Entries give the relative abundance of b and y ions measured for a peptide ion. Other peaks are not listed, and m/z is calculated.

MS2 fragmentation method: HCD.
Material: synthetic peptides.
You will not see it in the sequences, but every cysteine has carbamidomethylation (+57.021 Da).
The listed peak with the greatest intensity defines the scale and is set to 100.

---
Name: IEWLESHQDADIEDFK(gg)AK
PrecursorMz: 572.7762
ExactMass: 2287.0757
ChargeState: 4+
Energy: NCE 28
mass: [722.3832,243.1339,662.7938,851.4258,607.3562,460.2878,1324.5804,218.1499,429.2133,873.9001,930.4421,147.1128,482.7585,682.6570,304.1818,569.7618,809.3788,361.6952,964.5098,1079.5367,605.2804,765.8628,426.2165,542.2973,1209.5535,384.1961,540.2720,620.6305,841.3707,1023.4894,1138.5164,1150.5739,230.6475,448.2191,758.3719,914.9048,1265.6008]
relInt: [100,71,54,53,45,43,31,22,19,19,18,8,8,8,7,7,7,6,6,6,5,5,4,3,3,2,2,2,2,2,2,2,1,1,1,1,1]
annotation: ["y5","b2","b11²⁺","y6","y4","y3","b11","y2","b3","y14²⁺","y15²⁺","y1","y7²⁺","y16³⁺","y4²⁺","b9²⁺","y13²⁺","y5²⁺","y7","y8","b10²⁺","y12²⁺","y6²⁺","b4","b10","y9³⁺","y8²⁺","y15³⁺","b14²⁺","b8","b9","y9","y3²⁺","b7²⁺","b6","b15²⁺","y10"]

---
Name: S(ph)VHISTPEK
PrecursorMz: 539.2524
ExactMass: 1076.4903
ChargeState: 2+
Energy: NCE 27
mass: [406.2191,674.3719,561.2878,147.1128,373.2082,455.7533,404.1330,811.4308,517.2170,474.2558,931.3921,276.1554,705.2968,604.2491]
relInt: [100,62,44,43,33,20,18,13,11,9,9,6,6,3]
annotation: ["y7²⁺","y6","y5","y1","y3","y8²⁺","b3","y7","b4","y4","b8","y2","b6","b5"]

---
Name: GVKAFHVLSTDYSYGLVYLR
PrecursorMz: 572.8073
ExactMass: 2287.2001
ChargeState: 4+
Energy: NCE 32
mass: [550.3348,720.4403,451.2664,578.3115,663.4188,703.3591,883.5036,175.1190,659.8431,288.2030,813.4016,739.4250,640.3566,919.4778,1155.6157,852.5090,275.6710,320.6819,356.2292,370.2161,970.5356,157.0972,332.2130,426.7581,469.2419,470.2742,503.2976,520.7980,939.5411]
relInt: [100,100,86,53,30,22,20,19,14,12,12,11,9,9,9,8,6,5,5,5,5,3,3,3,3,3,3,3,2]
annotation: ["y4","y6","y3","b11²⁺","y5","b13²⁺","y7","y1","b12²⁺","y2","b15²⁺","b7","b6","b17²⁺","b11","b8","y4²⁺","b6²⁺","b4","b7²⁺","y8","b2","y5²⁺","b8²⁺","b13³⁺","b9²⁺","b5","b10²⁺","b9"]

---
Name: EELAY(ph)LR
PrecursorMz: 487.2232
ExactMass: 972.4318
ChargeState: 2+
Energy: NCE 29
mass: [602.2698,715.3539,531.2327,358.1806,288.2030,259.0925,301.6385,175.1190,372.1765,844.3964]
relInt: [100,59,54,25,18,14,7,6,2,2]
annotation: ["y4","y5","y3","y5²⁺","y2","b2","y4²⁺","y1","b3","y6"]

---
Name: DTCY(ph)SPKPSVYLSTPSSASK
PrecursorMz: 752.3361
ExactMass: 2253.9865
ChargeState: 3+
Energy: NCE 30
mass: [764.3785,576.2988,1019.9632,877.4625,677.3464,939.9479,1040.5259,1323.6791,217.0819,818.4330,1378.5385,1215.4752,662.3432,234.1448,288.6530,377.1125,620.1422,774.9171]
relInt: [100,83,42,38,33,31,29,20,18,18,12,10,7,6,5,5,5,5]
annotation: ["y8","y6","y18²⁺","y9","y7","y17²⁺","y10","y13","b2","y16²⁺","b11","b10","y13²⁺","y2","y6²⁺","b3","b4","y15²⁺"]

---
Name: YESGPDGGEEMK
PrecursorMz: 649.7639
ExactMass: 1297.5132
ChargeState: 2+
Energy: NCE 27
mass: [1006.4146,293.1132,650.2814,862.3611,919.3826,431.6842,503.7109,380.1452,278.1533,1135.4572,460.1949,593.2599,765.3083,147.1128,407.1959,437.1667,568.2322,536.2385,1021.3745]
relInt: [100,54,26,24,24,20,13,9,6,6,5,4,4,3,2,2,2,1,1]
annotation: ["y10","b2","y6","y8","y9","y8²⁺","y10²⁺","b3","y2","y11","y9²⁺","y5","y7","y1","y3","b4","y11²⁺","y4","b10"]

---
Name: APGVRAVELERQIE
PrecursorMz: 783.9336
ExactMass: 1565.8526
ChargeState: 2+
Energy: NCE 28
mass: [710.4070,589.8356,699.8886,780.4363,545.3042,653.8649,787.4308,1022.5629,1086.5790,481.2881,148.0604,748.4150,226.1186,671.3779]
relInt: [100,89,58,55,53,51,47,44,32,24,18,13,10,9]
annotation: ["b13²⁺","b11²⁺","y12²⁺","b8","y4","b12²⁺","y6","b10","y9","b5","y1","y13²⁺","b3","y11²⁺"]

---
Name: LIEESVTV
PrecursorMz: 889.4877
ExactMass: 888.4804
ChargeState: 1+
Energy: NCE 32
mass: [227.1754,356.2180,485.2606,219.1339,572.2926,772.4087,671.3610,318.2024,534.2770,118.0863,405.2344]
relInt: [100,75,39,37,33,7,5,4,3,2,2]
annotation: ["b2","b3","b4","y2","b5","b7","b6","y3","y5","y1","y4"]

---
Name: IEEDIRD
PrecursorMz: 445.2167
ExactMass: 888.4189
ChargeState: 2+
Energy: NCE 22
mass: [647.2995,776.3421,243.1339,403.2299,518.2569,378.6980,290.1459,372.1765,487.2035]
relInt: [100,56,52,15,12,5,3,3,3]
annotation: ["y5","y6","b2","y3","y4","b6²⁺","y2","b3","b4"]

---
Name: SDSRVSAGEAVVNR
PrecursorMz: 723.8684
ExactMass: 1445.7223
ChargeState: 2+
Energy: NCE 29
mass: [622.8389,902.4690,175.1190,558.3358,1001.5374,744.3999,889.4010,1059.5065,815.4370,1272.6179]
relInt: [100,4,3,3,3,2,2,2,1,1]
annotation: ["y12²⁺","y9","y1","y5","y10","y7","b9","b11","y8","b13"]

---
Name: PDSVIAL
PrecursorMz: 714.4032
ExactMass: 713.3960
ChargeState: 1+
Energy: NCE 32
mass: [399.1874,300.1190,213.0870,512.2715,583.3086,203.1390,316.2231]
relInt: [100,79,27,26,13,4,3]
annotation: ["b4","b3","b2","b5","b6","y2","y3"]

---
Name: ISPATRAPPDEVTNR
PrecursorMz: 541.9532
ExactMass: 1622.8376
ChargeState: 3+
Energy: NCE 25
mass: [712.3680,755.8840,201.1234,663.8417,628.3231,390.2096,464.2302,618.3206,489.2780,830.4003]
relInt: [100,19,17,13,9,6,6,4,2,2]
annotation: ["y13²⁺","y14²⁺","b2","y12²⁺","y11²⁺","y3","y8²⁺","y5","y4","y7"]

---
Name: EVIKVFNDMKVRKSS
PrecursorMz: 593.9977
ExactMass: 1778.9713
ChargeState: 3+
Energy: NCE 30
mass: [418.2446,719.8954,655.8479,776.4374,606.3137,229.1183,704.4413,945.5040,352.7243,532.7795,475.7580,477.2780,569.3657,835.4818,342.2024]
relInt: [100,85,81,77,50,38,23,19,12,12,8,8,8,8,4]
annotation: ["y7²⁺","y12²⁺","y11²⁺","y13²⁺","y10²⁺","b2","y6","b8","y6²⁺","y9²⁺","y8²⁺","y4","b5","y7","b3"]

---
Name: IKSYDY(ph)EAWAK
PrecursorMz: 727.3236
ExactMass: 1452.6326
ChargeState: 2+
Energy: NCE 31
mass: [1212.4609,670.7816,242.1863,1125.4288,218.1499,847.3386,962.3655,147.1128,404.2292,1050.4180,475.2664,329.2183,607.3086,850.3383,1236.4973,604.3090,979.3809,1307.5344,1340.5559]
relInt: [100,52,24,23,19,16,16,14,14,12,10,9,6,5,5,4,4,4,2]
annotation: ["y9","y10²⁺","b2","y8","y2","y6","y7","y1","y3","b8","y4","b3","b5","b6","b9","y5","b7","b10","y10"]